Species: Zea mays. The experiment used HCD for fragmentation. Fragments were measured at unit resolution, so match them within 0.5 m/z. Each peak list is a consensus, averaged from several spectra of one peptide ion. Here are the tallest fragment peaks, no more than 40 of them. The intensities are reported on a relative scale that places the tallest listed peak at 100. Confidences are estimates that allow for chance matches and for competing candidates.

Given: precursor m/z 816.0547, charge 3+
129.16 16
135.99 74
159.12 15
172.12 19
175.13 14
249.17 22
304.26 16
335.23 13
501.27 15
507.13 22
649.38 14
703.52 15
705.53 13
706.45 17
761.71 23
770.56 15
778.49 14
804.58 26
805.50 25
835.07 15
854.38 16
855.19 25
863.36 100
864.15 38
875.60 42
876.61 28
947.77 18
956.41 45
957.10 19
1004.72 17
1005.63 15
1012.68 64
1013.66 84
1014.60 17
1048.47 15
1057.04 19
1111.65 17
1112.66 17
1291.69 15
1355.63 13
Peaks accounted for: 135.99 (immonium Y) | 159.12 (immonium W) | 172.12 (b2) | 175.13 (y1) | 335.23 (b3) | 507.13 (y9^2) | 703.52 (y6) | 804.58 (y7) | 863.36 (y16^2) | 875.60 (y8) | 876.61 (y8 iso1) | 956.41 (y17^2) | 1012.68 (y9) | 1111.65 (y10)
Sequence: GNYSNWGEQNNAVHATSQILSR
Probability correct: 99%
Next best: none found
Share of listed intensity explained: 48% | Order not fixed by the main ion series: G1-N2, S4-N5, G7-A12, S17-S21